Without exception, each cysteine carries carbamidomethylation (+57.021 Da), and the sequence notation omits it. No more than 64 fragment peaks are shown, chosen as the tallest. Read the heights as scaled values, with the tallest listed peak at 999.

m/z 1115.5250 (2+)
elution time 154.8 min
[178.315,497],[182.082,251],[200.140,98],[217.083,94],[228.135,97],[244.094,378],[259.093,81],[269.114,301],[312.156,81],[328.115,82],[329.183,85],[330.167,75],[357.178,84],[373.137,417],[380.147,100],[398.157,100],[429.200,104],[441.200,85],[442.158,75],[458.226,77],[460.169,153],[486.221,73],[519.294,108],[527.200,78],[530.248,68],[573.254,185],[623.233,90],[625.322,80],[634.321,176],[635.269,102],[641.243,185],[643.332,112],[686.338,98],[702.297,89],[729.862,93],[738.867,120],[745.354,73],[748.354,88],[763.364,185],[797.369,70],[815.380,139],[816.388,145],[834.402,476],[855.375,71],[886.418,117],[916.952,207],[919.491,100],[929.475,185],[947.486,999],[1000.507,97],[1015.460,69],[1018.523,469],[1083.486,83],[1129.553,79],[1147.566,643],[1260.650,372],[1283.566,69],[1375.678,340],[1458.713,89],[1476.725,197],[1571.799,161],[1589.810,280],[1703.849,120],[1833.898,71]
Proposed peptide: AKTAFDEAIAELDTLNEESY
Certainty: near certain
PTMs: none
Elemental formula: C97H148N22O38
Monoisotopic mass: 2229.0325 Da
Error: +1.3 ppm
Matched intensity: 82%
Bond coverage: 16 of 19
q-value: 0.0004
Protein's organism: Homo sapiens
Neutral mass: 2229.035 Da
Matched peaks: 947.486 -> b9 | 1147.566 -> b11 | 834.402 -> b8 | 1018.523 -> b10 | 373.137 -> NEE internal | 244.094 -> NE internal | 1260.650 -> b12 | 1375.678 -> b13 | 269.114 -> y2 | 1589.810 -> b15 | 182.082 -> y1 | 916.952 -> b17++ | 1476.725 -> b14 | 641.243 -> y5 | 929.475 -> b9-H2O | 763.364 -> b7 | 634.321 -> b6 | 1571.799 -> b15-H2O | 460.169 -> NEES internal | 816.388 -> b8-H2O | 738.867 -> b14++ | 1703.849 -> b16 | 519.294 -> b5 | 429.200 -> DEAI internal | 398.157 -> y3 | 380.147 -> y3-H2O | 919.491 -> a9 | 200.140 -> b2 | 228.135 -> LN internal | 1000.507 -> b10-H2O | 217.083 -> DT internal | 729.862 -> b14-H2O++ | 623.233 -> y5-H2O | 1458.713 -> b14-H2O | 329.183 -> TLN internal | 357.178 -> LNE internal | 1083.486 -> y9 | 312.156 -> LDT-H2O internal | 259.093 -> EE internal | 1129.553 -> b11-H2O | 527.200 -> y4 | 458.226 -> TLNE internal | 330.167 -> LDT internal | 486.221 -> LNEE internal | 745.354 -> b7-H2O | 855.375 -> y7 | 1283.566 -> y11

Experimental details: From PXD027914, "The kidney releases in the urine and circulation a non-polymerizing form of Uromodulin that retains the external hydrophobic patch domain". Source species: Homo sapiens. Sample details: method: Orbitrap Fusion Lumos, chymotrypsin digest, EThcD. Digestion enzyme: chymotrypsin. Fragmentation = HCD.